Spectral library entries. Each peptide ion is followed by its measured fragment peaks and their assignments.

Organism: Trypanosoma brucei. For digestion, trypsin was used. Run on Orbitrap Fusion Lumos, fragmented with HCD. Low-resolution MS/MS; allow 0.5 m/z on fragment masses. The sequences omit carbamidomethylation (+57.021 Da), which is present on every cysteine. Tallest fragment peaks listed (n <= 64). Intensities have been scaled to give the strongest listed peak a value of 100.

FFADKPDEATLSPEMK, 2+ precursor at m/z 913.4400
147.13 20 y1
175.18 7
185.09 9
199.17 9
226.17 36
227.15 31
244.16 31
260.15 8 y2-H2O
267.21 80 a2
268.18 17
278.17 55 y2
279.19 11
295.20 67 b2
296.18 19
297.17 20
314.16 13
315.18 15
334.21 16
342.19 14
358.15 10
366.27 18 b3
389.23 9 y3-H2O
413.19 18
481.29 23 b4
482.29 7 b4 isotope
486.31 8 y4-H2O
496.24 12
504.33 98 y4
505.34 24 y4 isotope
506.26 8
514.25 10
560.39 11
573.39 8 y5-H2O
591.36 52 y5
592.33 14
609.43 21 b5
610.33 7 b5 isotope
627.39 9
673.99 13
696.40 12
704.39 12 y6
714.41 13
767.16 8
805.50 15 y7
822.48 7
842.51 9
876.51 11 y8
877.54 10
904.79 8 precursor-H2O²⁺
1005.58 12 y9
1028.64 7
1120.65 11 y10
1122.61 8 b10
1199.69 12 y11-H2O
1200.62 8
1217.66 100 y11
1218.62 76 y11 isotope
1219.63 18
1322.77 10 b12
1323.79 8 b12 isotope
1345.76 7 y12
1346.82 7 y12 isotope
1460.74 8 y13
1531.80 10 y14
Reliability: confident